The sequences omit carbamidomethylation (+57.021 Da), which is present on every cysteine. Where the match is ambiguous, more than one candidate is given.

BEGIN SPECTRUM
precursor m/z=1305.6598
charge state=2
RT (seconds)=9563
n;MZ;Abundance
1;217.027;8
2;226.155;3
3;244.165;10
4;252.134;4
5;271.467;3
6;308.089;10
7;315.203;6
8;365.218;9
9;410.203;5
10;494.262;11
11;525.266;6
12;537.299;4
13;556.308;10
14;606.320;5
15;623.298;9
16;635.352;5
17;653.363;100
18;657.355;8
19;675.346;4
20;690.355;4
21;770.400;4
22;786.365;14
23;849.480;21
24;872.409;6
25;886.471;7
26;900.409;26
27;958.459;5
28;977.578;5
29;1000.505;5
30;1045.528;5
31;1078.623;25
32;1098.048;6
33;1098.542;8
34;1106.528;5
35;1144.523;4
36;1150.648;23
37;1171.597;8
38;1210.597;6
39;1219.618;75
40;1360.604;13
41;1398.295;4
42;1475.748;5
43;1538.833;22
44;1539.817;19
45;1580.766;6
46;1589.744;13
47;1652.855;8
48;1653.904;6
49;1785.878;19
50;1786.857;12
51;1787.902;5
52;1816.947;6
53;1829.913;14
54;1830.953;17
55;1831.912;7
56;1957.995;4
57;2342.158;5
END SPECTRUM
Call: TAPPGLEEYNPFTDTKPVPPGSAPK, 90%
Mods: none
Elemental formula: C119H180N28O38
Theoretical neutral mass: 2609.3013 Da
Matched intensity: 52%
Bond coverage: 11 of 24
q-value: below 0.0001
Protein's organism: Danio rerio
Order not shown by the fragments: T1-A2, P3-L6, E7-Y9, P11-D14, P17-V18, P20-S22, P24-K25
Labelled peaks:
244.17	y2
315.20	y3
556.31	y6
653.36	y7
849.48	y9
977.58	y10
1078.62	y11
1538.83	y15
1652.86	y16
1219.62	y23^2
537.30	b6
958.46	b9
226.16	y2-H2O
635.35	y7-H2O
1210.60	y23-H2O^2
252.13	b3-H2O
872.41	b16-H2O^2
365.22	internal PPGL
410.20	internal PPGSA
494.26	internal PPGLE
623.30	internal PPGLEE

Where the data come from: Sample: Danio rerio. Sample conditions: material: whole brain homogenate. Peptides were produced with trypsin as the protease. Mass spectrometer: Q Exactive.